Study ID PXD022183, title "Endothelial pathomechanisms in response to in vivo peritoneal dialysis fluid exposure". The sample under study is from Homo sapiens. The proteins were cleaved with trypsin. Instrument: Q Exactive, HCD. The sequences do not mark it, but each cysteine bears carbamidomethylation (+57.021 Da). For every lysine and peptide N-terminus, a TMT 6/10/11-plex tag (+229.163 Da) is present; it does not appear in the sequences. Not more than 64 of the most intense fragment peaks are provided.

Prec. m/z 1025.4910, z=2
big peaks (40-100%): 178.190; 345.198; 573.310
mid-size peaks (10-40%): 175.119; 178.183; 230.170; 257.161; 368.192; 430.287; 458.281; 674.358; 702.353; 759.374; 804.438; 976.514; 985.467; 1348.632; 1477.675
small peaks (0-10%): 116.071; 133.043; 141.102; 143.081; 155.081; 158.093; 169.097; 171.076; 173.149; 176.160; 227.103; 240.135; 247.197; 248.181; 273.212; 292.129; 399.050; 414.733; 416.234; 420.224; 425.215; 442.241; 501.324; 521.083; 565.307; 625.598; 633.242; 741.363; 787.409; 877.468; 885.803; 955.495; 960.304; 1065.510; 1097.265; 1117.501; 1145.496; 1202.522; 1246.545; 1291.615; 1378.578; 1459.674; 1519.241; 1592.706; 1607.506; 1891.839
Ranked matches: {"DLDEGPECTPAAQYVR": "confident"}
Mods: only the fixed ones
Molecular formula: C84[13C]4H137N22[15N]O31S
Intensity explained: 67%
Bonds covered: 10 of 15
Protein match: Desmocollin-3 (DSC3, Q14574)
Position in protein: 464-479
Ion assignments: 175.119 = y1 | 565.307 = y4 | 804.438 = y7 | 1065.510 = y9 | 1291.615 = y11 | 1348.632 = y12 | 1477.675 = y13 | 1592.706 = y14 | 345.198 = b1 | 458.281 = b2 | 573.310 = b3 | 702.353 = b4 | 759.374 = b5 | 985.467 = b7 | 1145.496 = b8 | 1246.545 = b9 | 158.093 = y1-NH3 | 257.161 = y2-NH3 | 420.224 = y3-NH3 | 787.409 = y7-NH3 | 1459.674 = y13-H2O | 741.363 = b5-H2O | 430.287 = a2 | 674.358 = a4 | 1117.501 = a8 | 141.102 = PA-CO internal | 143.081 = AA internal | 155.081 = GP internal | 169.097 = PA internal | 227.103 = PE internal | 240.135 = PAA internal | 292.129 = QY internal | 368.192 = PAAQ internal | 133.043 = imm C(cam) | 230.170 = cleaved tag